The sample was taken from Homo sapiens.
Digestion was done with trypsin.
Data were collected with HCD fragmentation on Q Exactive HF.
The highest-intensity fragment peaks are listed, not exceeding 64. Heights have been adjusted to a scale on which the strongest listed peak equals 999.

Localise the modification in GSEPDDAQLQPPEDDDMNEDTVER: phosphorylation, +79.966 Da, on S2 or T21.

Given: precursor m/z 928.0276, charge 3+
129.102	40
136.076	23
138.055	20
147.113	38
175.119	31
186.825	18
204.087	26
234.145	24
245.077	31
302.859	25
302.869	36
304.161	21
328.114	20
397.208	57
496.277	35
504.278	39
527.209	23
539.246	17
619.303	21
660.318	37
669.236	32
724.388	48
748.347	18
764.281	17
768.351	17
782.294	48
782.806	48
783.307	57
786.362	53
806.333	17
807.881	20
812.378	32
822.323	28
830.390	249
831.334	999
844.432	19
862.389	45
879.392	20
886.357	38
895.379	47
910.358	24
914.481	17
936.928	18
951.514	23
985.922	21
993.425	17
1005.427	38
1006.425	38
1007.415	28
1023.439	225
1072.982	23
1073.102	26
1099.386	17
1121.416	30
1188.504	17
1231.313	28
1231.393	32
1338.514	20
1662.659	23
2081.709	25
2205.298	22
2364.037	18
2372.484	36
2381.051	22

The signal assigned to y13^2+ at 782.806, y14^2+ at 831.334 and y7 at 862.389 is compatible with S2 and not with T21. site: S2 | peptide: GS[Phospho]EPDDAQLQPPEDDDMNEDTVER.

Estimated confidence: 99%
Fragment ions: 175.12: y1 | 245.08: ED internal | 304.16: y2 | 328.11: PDD internal | 504.28: y4 | 527.21: PDDAQ internal | 619.30: y5 | 669.24: PPEDDD internal | 748.35: y6 | 782.29: b8-H3PO4 | 782.81: y13^2+ | 783.31: y13^2+ isotope | 822.32: y14-H2O^2+ | 831.33: y14^2+ | 862.39: y7 | 886.36: y15-H2O^2+ | 993.43: y8 | 1007.42: y17-NH3^2+ | 1023.44: b10-H3PO4 | 1121.42: b10 | 1338.51: y11